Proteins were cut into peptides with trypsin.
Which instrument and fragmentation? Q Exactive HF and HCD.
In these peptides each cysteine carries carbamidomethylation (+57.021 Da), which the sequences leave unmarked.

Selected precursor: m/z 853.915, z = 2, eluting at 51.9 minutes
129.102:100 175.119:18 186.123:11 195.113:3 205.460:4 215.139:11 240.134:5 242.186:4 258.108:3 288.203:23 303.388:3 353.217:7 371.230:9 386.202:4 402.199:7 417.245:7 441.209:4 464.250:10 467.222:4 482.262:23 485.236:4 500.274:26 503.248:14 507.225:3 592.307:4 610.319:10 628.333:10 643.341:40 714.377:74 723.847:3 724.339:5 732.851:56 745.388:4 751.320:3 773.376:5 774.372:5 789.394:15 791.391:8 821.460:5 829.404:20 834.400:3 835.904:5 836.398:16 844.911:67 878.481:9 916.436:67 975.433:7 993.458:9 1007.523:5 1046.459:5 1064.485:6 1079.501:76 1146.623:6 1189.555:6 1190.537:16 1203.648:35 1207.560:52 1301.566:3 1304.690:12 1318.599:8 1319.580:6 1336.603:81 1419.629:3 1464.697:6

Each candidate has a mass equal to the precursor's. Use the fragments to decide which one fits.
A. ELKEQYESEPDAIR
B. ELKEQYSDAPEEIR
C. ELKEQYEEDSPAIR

Answer: B (ELKEQYSDAPEEIR).

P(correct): 0.99
Matched peaks: 1336.603 y11+, 1079.501 y9+, 714.377 y6+, 844.911 parent-H2O++, 916.436 y8+, 732.851 y12++, 1207.560 y10+, 643.341 y5+, 500.274 b4+, 482.262 b4-H2O+, 288.203 y2+, 829.404 y7+, 175.119 y1+, 1190.537 y10-NH3+, 789.394 y13++, 215.139 a2+, 628.333 b5+, 610.319 b5-H2O+, 993.458 b8+, 371.230 b3+, 791.391 b6+, 1318.599 y11-H2O+, 353.217 b3-H2O+, 417.245 y3+, 1189.555 y10-H2O+, 1464.697 y12+, 1319.580 y11-NH3+, 1064.485 b9+, 724.339 y12-NH3++, 774.372 b6-NH3+, 773.376 b6-H2O+, 242.186 internal LK, 386.202 internal KEQ, 258.108 internal EQ, 723.847 y12-H2O++, 1419.629 b12+